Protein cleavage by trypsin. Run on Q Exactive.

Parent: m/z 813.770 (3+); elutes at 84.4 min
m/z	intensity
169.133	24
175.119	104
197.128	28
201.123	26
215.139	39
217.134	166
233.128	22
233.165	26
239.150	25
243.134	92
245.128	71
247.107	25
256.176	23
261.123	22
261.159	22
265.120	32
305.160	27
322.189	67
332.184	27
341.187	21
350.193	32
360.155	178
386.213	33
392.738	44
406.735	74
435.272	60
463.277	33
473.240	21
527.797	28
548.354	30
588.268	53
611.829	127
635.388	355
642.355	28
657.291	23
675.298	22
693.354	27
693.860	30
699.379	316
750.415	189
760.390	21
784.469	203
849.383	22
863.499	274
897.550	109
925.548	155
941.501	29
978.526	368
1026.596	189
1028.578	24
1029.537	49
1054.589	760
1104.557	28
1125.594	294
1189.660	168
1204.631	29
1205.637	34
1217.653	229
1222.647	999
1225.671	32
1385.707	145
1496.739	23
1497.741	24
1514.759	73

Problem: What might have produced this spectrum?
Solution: VRSPTTGIIEYPFDLDSIIFR
Assignment confidence: firm
Other candidates: none in contention

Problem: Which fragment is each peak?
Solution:
  175.119 y1
  201.123 int SI
  215.139 int IE-CO
  217.134 int PF-CO
  233.128 int YP-CO
  233.165 int IF-CO
  239.150 b2-NH3
  243.134 int IE
  245.128 int PF
  256.176 b2
  261.123 int YP
  261.159 int IF
  305.160 y2-NH3
  322.189 y2
  341.187 b7-H2O^2+
  350.193 b7^2+
  360.155 int PFD
  406.735 b8^2+
  435.272 y3
  463.277 b9^2+
  473.240 int PFDL
  527.797 b10^2+
  548.354 y4
  588.268 int PFDLD
  611.829 y10^2+
  635.388 y5
  642.355 b6
  675.298 int PFDLDS
  693.354 y11^2+
  693.860 y11^2+ 13C
  699.379 b7
  750.415 y6
  863.499 y7
  897.550 a9
  925.548 b9
  978.526 y8
  1026.596 a10
  1054.589 b10
  1125.594 y9
  1189.660 a11
  1204.631 y10-H2O
  1205.637 y10-H2O 13C
  1217.653 b11
  1222.647 y10
  1385.707 y11
  1496.739 y12-H2O
  1497.741 y12-H2O 13C
  1514.759 y12

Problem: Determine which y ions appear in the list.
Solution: y1, y2, y3, y4, y5, y6, y7, y8, y9, y10, y11 and y12.

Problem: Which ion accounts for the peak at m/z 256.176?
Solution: The peak at m/z 256.176 belongs to b2, i.e. the first 2 residues (VR), charge 1+.

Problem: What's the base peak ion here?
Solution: m/z 1222.647 is identified as y10, representing the last 10 residues (PFDLDSIIFR), charge 1+.

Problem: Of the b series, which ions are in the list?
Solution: b2, b6, b7, b8, b9, b10 and b11.